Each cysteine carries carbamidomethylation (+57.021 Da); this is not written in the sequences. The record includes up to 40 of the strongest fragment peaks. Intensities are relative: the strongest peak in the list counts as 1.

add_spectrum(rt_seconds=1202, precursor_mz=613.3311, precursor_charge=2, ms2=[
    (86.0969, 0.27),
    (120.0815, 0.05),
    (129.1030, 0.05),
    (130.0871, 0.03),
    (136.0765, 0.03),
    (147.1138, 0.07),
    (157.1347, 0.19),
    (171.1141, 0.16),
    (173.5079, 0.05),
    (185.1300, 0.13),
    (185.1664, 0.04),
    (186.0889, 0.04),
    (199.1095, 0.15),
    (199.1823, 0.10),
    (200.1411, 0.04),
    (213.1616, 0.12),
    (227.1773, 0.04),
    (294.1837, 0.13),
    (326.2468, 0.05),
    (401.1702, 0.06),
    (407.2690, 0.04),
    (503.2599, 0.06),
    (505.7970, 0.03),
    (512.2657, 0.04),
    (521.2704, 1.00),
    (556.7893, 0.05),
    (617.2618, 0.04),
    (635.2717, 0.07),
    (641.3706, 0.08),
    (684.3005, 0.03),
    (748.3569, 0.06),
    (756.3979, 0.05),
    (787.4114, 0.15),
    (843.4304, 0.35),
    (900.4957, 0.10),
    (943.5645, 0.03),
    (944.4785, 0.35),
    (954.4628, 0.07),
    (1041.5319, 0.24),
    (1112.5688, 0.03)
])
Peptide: IAPTSDSFIFK
Estimated confidence: 99%
Mods: none; Molecular formula: C58H88N12O17; Theoretical neutral mass: 1224.6390 Da; Backbone bonds with an ion: 9 of 10; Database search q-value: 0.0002; Precursor neutral mass: 1224.648 Da
Annotated peaks:
147.1138	y1
294.1837	y2
407.2690	y3
641.3706	y5
756.3979	y6
843.4304	y7
944.4785	y8
1041.5319	y9
521.2704	y9++
1112.5688	y10
556.7893	y10++
185.1300	b2
129.1030	y1-H2O
130.0871	y1-NH3
512.2657	y9-H2O++
157.1347	a2
171.1141	PT-CO internal
199.1095	PT internal
401.1702	PTSD internal
635.2717	PTSDSF internal
86.0969	immonium L/I
120.0815	immonium F

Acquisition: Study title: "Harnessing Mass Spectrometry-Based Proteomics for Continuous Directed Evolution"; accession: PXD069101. Organism of origin: Saccharomyces cerevisiae. Yeast OrthoRep populations carrying the Arabidopsis methionine synthases AtMS1 or AtMS2 were continuously evolved under rising selenomethionine in methionine-free medium. Label-free untargeted proteomics compared evolved with unevolved (starter) populations of each enzyme to assess target enzyme abundance and host methionine metabolic adaptation. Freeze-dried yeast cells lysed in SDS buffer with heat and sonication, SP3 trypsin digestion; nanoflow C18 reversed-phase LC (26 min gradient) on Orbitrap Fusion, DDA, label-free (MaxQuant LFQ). Experimental condition: method: nano C18 LC, Orbitrap Fusion DDA, label-free. Protease: trypsin. Frag. method: HCD.